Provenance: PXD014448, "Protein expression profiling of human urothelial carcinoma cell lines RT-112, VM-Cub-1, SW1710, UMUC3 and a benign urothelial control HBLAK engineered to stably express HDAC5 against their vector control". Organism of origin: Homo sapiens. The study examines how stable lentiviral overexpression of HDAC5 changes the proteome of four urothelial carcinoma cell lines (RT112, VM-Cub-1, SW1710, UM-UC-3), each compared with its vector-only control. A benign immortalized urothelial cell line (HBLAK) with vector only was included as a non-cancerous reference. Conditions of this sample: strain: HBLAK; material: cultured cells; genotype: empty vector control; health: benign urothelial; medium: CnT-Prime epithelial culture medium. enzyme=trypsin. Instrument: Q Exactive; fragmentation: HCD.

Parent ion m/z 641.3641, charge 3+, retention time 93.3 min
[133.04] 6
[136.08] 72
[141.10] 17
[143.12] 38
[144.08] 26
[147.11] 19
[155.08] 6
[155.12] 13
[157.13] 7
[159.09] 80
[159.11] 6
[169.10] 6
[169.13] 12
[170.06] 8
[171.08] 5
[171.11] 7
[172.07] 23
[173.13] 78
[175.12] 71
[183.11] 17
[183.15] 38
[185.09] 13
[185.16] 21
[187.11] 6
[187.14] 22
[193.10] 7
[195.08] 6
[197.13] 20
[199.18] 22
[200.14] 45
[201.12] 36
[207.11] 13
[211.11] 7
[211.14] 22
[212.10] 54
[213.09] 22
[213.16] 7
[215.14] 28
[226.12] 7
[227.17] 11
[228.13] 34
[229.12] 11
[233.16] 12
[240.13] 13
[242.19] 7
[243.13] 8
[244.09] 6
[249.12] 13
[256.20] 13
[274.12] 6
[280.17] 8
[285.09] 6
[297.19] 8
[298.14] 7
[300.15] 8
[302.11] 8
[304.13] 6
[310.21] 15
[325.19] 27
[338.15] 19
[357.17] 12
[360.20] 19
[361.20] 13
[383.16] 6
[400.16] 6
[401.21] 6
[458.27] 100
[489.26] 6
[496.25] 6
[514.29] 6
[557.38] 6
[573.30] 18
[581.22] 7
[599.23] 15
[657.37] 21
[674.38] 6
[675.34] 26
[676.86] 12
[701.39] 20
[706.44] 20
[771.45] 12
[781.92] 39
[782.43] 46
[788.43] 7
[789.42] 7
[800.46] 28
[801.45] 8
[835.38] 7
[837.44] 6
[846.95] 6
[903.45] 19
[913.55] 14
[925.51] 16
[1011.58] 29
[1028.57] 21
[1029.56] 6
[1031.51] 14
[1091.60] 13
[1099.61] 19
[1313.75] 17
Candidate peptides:
  (cam)-GGPNIITLADIVKDPVSR, moderate
Precursor neutral mass: 1921.070 Da
What each peak is: a2+ = 144.08, b2+ = 172.07, y1+ = 175.12, internal LAD = 300.15, internal PNI = 325.19, b4+ = 383.16, y4+ = 458.27, b5+ = 496.25, y5+ = 573.30, y12++ = 657.37, y6+ = 701.39, y7+ = 800.46, y8+ = 913.55, y9+ = 1028.57, y10+ = 1099.61, y12+ = 1313.75